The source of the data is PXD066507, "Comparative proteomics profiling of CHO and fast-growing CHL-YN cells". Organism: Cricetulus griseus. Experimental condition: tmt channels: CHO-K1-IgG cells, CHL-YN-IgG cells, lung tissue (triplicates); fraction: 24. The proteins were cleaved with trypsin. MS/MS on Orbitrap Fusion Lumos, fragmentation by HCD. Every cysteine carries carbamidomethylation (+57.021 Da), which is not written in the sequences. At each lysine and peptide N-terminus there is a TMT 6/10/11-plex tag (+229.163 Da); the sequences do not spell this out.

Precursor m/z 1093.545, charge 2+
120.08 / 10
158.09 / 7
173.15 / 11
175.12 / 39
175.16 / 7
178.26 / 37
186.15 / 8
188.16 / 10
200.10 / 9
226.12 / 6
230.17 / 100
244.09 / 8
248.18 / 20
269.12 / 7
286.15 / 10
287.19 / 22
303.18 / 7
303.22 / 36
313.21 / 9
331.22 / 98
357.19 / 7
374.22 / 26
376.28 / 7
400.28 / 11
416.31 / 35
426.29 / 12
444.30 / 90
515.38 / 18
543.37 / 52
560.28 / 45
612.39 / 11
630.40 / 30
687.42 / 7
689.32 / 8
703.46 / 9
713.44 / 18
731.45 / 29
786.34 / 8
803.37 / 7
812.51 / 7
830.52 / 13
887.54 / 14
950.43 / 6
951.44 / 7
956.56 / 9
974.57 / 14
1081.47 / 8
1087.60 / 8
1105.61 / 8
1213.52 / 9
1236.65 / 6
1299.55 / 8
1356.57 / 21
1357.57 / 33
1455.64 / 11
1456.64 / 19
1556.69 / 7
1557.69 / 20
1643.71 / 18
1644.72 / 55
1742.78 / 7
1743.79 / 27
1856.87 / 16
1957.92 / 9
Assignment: TLVSTVGSMMFNEGEAQR, probability 99%
PTMs: only the fixed ones; Calculated monoisotopic mass: 2185.0710 Da; Intensity explained: 75%; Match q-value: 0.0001
Marked peaks:
y1 175.12
y2 303.18
y3 374.22
y5 560.28
y6 689.32
y7 803.37
y8 950.43
y9 1081.47
y11 1299.55
y12 1356.57
y13 1455.64
y14 1556.69
y15 1643.71
y16 1742.78
b1 331.22
b2 444.30
b3 543.37
b4 630.40
b5 731.45
b6 830.52
b7 887.54
b8 974.57
b9 1105.61
b10 1236.65
y1-17 158.09
y2-17 286.15
y3-17 357.19
y7-17 786.34
b2-18 426.29
b4-18 612.39
b5-18 713.44
b6-18 812.51
b8-18 956.56
b9-18 1087.60
a1 303.22
a2 416.31
a3 515.38
a5 703.46
internal AQ 200.10
internal NE 244.09
Imm-F 120.08
intact tag 230.17
y8+i 951.44
y12+i 1357.57